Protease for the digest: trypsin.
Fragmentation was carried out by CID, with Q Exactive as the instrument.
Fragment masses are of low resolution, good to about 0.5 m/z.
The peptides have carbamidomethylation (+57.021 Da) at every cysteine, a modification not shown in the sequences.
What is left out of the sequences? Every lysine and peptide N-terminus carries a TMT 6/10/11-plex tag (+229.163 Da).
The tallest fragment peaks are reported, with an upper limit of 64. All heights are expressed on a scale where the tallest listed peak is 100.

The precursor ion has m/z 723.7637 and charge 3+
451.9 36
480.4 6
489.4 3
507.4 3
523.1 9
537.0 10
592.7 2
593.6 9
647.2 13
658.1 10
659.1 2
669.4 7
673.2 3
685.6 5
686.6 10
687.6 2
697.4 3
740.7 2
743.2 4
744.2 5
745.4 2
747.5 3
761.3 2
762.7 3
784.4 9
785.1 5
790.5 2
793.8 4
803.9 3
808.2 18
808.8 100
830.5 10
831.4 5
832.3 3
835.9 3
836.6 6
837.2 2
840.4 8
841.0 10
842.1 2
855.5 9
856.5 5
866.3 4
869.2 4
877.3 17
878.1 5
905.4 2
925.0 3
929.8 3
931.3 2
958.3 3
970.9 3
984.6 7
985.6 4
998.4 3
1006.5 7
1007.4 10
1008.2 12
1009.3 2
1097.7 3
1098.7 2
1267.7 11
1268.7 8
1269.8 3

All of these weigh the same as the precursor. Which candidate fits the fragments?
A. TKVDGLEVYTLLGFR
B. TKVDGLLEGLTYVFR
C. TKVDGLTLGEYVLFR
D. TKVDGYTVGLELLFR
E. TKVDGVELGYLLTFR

Final answer: B, TKVDGLLEGLTYVFR.

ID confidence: very high, 99%
Annotated peaks: 451.9 b4++, 537.0 b6++, 593.6 b7++, 658.1 b8++, 686.6 b9++, 743.2 b10++, 784.4 b11-H2O++, 855.5 y7, 856.5 y7 isotope, 984.6 y8, 985.6 y8 isotope, 1097.7 y9, 1098.7 y9 isotope, 1267.7 y11, 1268.7 y11 isotope